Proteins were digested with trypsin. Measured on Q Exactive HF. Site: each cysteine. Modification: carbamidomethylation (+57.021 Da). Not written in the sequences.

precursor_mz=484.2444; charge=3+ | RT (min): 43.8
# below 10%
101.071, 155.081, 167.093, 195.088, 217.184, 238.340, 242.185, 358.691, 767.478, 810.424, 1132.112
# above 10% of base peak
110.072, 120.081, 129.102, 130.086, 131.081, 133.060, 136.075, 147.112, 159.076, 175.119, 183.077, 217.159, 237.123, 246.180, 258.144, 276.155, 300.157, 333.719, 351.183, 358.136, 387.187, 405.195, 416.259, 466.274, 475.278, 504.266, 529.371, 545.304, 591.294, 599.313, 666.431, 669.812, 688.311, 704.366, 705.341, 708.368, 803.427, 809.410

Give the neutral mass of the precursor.
Using (m/z − 1.00728) × 3, the mass is 1449.711 Da.

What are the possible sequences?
{"LKQNDFNSVEEK": "confident, 99%"}

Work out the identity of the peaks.
| m/z | ion |
|---|---|
| 147.11 | y1 |
| 276.16 | y2 |
| 405.20 | y3 |
| 504.27 | y4 |
| 591.29 | y5 |
| 705.34 | y6 |
| 242.19 | b2 |
| 599.31 | b5 |
| 300.16 | b5++ |
| 129.10 | y1-H2O |
| 130.09 | y1-NH3 |
| 258.14 | y2-H2O |
| 387.19 | y3-H2O |
| 688.31 | y6-NH3 |
| 466.27 | b4-H2O |
| 358.14 | internal QND |
| 101.07 | immonium Q |
| 120.08 | immonium F |

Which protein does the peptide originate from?
Complement component C7 (C7, P10643), residues 324 to 335.